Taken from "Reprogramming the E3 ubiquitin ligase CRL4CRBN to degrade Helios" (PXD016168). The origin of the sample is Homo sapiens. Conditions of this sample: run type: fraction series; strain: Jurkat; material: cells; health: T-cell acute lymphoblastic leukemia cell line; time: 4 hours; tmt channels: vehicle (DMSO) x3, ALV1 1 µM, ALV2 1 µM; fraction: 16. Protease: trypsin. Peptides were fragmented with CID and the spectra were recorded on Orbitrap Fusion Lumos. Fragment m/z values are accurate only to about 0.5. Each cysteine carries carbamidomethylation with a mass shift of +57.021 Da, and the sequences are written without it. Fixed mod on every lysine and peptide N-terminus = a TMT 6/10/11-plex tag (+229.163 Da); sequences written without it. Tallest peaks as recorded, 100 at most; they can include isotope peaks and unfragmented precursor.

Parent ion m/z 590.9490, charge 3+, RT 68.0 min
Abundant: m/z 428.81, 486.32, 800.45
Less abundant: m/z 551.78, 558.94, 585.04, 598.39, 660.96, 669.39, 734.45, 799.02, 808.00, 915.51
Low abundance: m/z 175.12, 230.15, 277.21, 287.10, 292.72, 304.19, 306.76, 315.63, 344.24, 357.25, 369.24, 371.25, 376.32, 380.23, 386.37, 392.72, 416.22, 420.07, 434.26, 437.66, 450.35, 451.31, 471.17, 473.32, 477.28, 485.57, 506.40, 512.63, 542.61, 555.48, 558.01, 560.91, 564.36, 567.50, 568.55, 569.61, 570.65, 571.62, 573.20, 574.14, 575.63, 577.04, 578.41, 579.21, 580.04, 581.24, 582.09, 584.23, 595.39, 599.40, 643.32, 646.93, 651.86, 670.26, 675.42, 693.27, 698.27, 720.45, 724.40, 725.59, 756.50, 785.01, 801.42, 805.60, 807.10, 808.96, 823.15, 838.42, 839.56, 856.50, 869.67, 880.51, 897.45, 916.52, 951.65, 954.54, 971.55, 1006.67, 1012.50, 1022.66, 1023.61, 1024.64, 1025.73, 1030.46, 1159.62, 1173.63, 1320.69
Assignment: RPEEDDMAFFER (0.99)
Chemical formula: C74[13C]4H116N19[15N]O25S; Calculated monoisotopic mass: 1769.8246 Da; Precursor mass error: +0.3 ppm; Bonds covered: 10 of 11; From protein: Protein FAM221A (FAM221A, A4D161); Order taken from the database: P2-E3
What each peak is:
175.12 y1
451.31 y3
598.39 y4
669.39 y5
800.45 y6
915.51 y7
1030.46 y8
1159.62 y9
386.37 b1
306.76 b3(2+)
371.25 b4(2+)
428.81 b5(2+)
971.55 b6
486.32 b6(2+)
551.78 b7(2+)
1173.63 b8
1320.69 b9
660.96 b9(2+)
734.45 b10(2+)
799.02 b11(2+)
434.26 y3-NH3
595.39 b3-NH3
724.40 b4-NH3
838.42 b5-H2O
954.54 b6-NH3
477.28 b6-H2O(2+)
585.04 precursor-H2O(3+)
599.40 y4+i
670.26 y5+i
725.59 b4-NH3+i
801.42 y6+i
916.52 y7+i